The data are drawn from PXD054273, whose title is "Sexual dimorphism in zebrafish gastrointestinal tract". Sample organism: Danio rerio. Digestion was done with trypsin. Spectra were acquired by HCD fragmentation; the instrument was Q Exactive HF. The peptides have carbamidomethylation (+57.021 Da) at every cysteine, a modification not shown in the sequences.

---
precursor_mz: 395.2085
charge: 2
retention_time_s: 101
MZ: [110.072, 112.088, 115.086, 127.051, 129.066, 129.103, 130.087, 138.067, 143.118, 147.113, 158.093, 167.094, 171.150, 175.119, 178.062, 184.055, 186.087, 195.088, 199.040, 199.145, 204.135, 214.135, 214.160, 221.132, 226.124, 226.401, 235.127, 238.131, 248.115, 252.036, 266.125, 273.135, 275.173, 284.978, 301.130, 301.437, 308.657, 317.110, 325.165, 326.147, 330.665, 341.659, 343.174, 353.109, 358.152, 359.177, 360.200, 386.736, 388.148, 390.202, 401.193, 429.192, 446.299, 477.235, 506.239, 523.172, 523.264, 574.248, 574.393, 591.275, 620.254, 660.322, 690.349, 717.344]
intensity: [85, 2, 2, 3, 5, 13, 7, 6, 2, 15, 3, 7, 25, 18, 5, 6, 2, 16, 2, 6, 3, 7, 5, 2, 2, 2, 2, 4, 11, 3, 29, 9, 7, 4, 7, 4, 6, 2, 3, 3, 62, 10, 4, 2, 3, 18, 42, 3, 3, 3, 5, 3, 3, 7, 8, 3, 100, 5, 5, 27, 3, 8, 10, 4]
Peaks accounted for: y1 +K (147.113) | y2 +G (204.135) | y3 +A (275.173) | y4 +D (390.202) | y5 +S (477.235) | y6 +N (591.275) | y7 +V (690.349) | b2 +VV (199.145) | y1-18 (129.103) | y1-17 (130.087) | y6-17 (574.248) | a2 (171.150)
Best match: VVNSDAGK (very high, 99%)
Modified residues: none
Elemental formula: C32H56N10O13
Calculated monoisotopic mass: 788.4028 Da
Backbone bonds with an ion: 7 of 7
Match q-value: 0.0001
Order not shown by the fragments: none
Probable co-eluting peptide: AGHYGQR, 2+, precursor 394.69. Ions: b2 (129.066) | y1 (175.119) | b3 (266.125) | y3 (360.200) | b4 (429.192) | y4 (523.264) | y5 (660.322) | y6 (717.344)